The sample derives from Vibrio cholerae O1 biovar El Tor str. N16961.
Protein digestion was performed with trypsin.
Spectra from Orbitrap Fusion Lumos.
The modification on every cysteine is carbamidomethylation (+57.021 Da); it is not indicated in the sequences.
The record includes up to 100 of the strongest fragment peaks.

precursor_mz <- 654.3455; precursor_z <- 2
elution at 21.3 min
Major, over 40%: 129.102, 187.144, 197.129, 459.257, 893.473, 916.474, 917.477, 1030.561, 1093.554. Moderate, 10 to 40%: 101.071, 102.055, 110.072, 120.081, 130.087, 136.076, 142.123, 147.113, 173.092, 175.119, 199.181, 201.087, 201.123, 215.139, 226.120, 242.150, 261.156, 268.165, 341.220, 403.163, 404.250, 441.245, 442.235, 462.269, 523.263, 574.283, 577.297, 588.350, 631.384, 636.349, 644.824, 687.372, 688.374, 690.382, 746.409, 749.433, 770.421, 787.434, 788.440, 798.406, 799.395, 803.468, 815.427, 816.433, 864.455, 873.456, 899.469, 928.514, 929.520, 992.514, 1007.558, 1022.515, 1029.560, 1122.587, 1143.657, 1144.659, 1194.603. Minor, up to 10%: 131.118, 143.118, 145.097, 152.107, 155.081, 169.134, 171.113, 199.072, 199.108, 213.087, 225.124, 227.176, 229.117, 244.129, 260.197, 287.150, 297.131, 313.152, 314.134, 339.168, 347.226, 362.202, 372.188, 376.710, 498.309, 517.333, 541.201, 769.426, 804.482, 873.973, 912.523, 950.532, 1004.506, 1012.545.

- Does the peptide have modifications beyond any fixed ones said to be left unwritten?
  No reportable modification.

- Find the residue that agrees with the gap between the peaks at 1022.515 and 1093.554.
  The step is 71.039; alanine (A) has residue mass 71.037 and matches it.

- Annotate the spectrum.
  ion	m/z
y1 +K	147.113
y2 +L	260.197
y3 +S	347.226
y4 +G	404.250
y5 +I	517.333
y6 +N	631.384
y7 +D	746.409
y8 +F	893.473
y9 +E	1022.515
y10 +A	1093.554
y11 +T	1194.603
b2 +LT	215.139
y1-H2O	129.102
y1-NH3	130.087
y9-H2O	1004.506
b2-H2O	197.129
b3-H2O	268.165
a2	187.144
internal NIGS	372.188
immonium E	102.055
immonium F	120.081

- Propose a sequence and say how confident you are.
  LTAEFDNIGSLK
Chance of being right: 99%
Other candidates: nothing close
Probable co-eluting peptide: KGLAQSTTEILQLDPTNK (3+, m/z 653.02): y2 261.156, y3 362.202, y4 459.257, y5 574.283, y6 687.372, b8 787.434, y7 815.427, b9 916.474, y8 928.514, b10 1029.560